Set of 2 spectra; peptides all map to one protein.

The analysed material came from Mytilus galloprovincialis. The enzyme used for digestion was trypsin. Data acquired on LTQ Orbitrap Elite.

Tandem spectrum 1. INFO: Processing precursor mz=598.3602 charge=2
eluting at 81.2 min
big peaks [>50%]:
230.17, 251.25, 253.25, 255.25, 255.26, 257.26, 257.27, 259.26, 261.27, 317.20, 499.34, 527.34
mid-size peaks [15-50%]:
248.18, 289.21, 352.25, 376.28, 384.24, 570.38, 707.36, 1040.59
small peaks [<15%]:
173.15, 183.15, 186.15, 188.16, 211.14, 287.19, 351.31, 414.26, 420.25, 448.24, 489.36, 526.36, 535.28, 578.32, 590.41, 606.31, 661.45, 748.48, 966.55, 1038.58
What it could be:
1. [TMT6plex]-SMSATIK[TMT6plex]: near certain, 99%
Ion assignments:
- tag ion, 230.17
- b1+, 317.20
- a1+, 289.21
- y1+, 376.28
- b5+, 707.36
- b4+, 606.31
- b3+, 535.28
- y3+, 590.41
- a4+, 578.32
- y2+, 489.36
- b2+, 448.24
- y4+, 661.45
- y5+, 748.48
- a2+, 420.25

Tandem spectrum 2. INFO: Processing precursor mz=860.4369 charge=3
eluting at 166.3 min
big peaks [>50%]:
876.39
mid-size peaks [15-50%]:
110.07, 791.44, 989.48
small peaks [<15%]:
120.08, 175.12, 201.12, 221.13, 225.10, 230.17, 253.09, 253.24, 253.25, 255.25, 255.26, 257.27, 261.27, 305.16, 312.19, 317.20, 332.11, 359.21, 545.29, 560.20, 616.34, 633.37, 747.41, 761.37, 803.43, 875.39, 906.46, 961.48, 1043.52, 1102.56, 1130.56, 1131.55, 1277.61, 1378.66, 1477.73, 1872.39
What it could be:
1. [TMT6plex]-SPMTDDIIVTFSHDGTPLTFR: near certain, 99%
Ion assignments:
- b6+, 876.39
- b7+, 989.48
- y7+, 791.44
- imm. H, 110.07
- b1+, 317.20
- tag ion, 230.17
- b3+, 545.29
- y8+, 906.46
- y12+, 1378.66
- b5+, 761.37
- b8+, 1102.56
- y1+, 175.12
- y5+, 633.37
- imm. F, 120.08
- internal PMTDD, 560.20
- y11+, 1277.61
- y13+, 1477.73
- y10+, 1130.56
- internal SH, 225.10
- a7+, 961.48
- internal TDD, 332.11
- y9+, 1043.52
- y5-NH3+, 616.34
- internal HD, 253.09
- internal TPL, 312.19
- internal VT, 201.12
- y2-NH3+, 305.16

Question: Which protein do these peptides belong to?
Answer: Vitellogenin domain-containing protein (MGAL_10B060088, A0A8B6F476).